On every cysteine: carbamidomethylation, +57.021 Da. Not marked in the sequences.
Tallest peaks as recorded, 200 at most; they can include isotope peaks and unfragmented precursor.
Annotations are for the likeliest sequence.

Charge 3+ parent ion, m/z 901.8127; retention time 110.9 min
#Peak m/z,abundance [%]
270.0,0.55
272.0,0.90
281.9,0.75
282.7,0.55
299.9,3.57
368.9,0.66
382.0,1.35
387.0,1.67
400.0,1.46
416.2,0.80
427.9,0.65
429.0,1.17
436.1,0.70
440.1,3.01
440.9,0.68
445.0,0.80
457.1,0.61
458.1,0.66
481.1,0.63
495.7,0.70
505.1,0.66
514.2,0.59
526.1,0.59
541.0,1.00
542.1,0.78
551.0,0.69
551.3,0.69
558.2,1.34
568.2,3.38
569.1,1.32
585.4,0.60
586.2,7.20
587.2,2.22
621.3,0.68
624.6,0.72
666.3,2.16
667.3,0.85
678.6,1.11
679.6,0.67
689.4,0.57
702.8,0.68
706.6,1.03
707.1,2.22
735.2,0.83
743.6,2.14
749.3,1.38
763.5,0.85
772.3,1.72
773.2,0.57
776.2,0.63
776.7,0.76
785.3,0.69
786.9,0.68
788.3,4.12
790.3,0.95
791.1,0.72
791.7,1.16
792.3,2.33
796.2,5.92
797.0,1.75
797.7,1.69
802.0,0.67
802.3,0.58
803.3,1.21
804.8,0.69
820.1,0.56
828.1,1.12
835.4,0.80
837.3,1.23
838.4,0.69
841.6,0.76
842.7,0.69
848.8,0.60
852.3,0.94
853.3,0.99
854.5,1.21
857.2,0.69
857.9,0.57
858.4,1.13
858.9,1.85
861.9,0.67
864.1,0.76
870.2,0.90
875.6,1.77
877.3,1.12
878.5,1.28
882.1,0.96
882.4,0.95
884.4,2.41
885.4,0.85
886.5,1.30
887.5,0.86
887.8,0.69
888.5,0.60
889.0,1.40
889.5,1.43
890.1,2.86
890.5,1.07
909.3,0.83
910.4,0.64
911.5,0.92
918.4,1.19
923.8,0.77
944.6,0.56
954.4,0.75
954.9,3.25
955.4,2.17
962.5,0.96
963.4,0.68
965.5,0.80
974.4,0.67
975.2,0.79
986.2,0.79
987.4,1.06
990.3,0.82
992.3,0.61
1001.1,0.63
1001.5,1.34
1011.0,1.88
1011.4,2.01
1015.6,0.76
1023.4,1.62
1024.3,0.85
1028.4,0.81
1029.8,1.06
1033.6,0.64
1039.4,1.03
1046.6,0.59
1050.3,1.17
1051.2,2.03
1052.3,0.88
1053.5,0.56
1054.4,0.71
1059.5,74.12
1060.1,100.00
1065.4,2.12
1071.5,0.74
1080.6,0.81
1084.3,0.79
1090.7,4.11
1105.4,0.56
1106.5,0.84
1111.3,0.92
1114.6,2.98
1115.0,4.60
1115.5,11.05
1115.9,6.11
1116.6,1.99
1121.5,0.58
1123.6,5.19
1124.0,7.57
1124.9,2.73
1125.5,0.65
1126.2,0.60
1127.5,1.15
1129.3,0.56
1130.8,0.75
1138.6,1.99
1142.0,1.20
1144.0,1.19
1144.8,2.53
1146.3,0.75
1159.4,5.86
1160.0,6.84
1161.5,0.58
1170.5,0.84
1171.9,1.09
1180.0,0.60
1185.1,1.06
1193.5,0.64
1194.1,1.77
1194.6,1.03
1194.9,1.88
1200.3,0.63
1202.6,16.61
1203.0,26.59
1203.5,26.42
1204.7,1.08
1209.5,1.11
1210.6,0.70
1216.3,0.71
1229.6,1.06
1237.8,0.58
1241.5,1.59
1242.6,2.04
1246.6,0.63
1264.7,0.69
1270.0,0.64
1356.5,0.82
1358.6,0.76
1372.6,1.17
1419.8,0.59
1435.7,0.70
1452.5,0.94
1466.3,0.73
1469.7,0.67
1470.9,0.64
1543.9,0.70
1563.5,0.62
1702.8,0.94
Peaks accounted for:
y6: 666.3
y15++: 792.3
y18++: 954.9
y20++: 1059.5
y21++: 1124.0
y23++: 1203.0
b2: 299.9
b5: 586.2
b7: 796.2
b21++: 1144.8
y21-H2O++: 1114.6
y21-NH3++: 1115.5
b4-H2O: 440.1
b5-H2O: 568.2
b4-H2O M+1: 440.9
b5-H2O M+1: 569.1
b5 M+1: 587.2
y6 M+1: 667.3
Proposed sequence: LWSAQPIDPILLDAFNAGDHIGALR, probability 99%
PTMs: none
Theoretical neutral mass: 2702.4180 Da
Share of listed intensity explained: 32%
Bond coverage: 7 of 24
Observed mass: 2702.416 Da
Stretches of unproven order: L1-W2, S3-A4, P6-I7, D8-I10, L11-D19, H20-I21, G22-R25

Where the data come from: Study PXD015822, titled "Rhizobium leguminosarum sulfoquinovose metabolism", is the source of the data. The sample analysed here came from Rhizobium cf. leguminosarum. Recorded for this sample: material: whole cell lysate; treatment: sulfoquinovose. The digest was prepared with trypsin. The instrument was LTQ Orbitrap Elite, and the fragmentation method was CID. Fragment m/z values are accurate only to about 0.5.